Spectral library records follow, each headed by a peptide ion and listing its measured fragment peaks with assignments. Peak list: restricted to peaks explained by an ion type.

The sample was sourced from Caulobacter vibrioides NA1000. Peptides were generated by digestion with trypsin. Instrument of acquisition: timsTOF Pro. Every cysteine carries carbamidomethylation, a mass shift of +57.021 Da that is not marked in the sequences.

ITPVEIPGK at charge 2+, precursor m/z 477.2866
	283.176   4 [y3-18]
	414.269   9 [y4]
	420.742   16 [y8(2+)]
	439.251   4 [int. PVEI]
	540.300   13 [b5]
	543.316   27 [y5]
	642.378   27 [y6]
	739.432   100 [y7]
	840.474   4 [y8]
Chance of being right: 0.99

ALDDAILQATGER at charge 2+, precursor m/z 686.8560
	300.156   5 [b3]
	331.166   2 [y6(2+)]
	344.145   7 [int. LDD]
	361.181   9 [y3]
	387.190   2 [a4]
	397.173   4 [b4-18]
	415.182   21 [b4]
	445.200   3 [y4-17]
	462.231   10 [y4]
	468.205   6 [b5-18]
	486.219   50 [b5]
	533.266   44 [y5]
	571.311   11 [a6]
	581.293   7 [b6-18]
	599.302   24 [b6]
	643.311   3 [y6-18]
	644.294   3 [y6-17]
	661.324   57 [y6]
	774.409   100 [y7]
	887.492   50 [y8]
	911.484   2 [b9]
	958.531   18 [y9]
	1073.559   5 [y10]
	1188.596   17 [y11]
Chance of being right: 0.99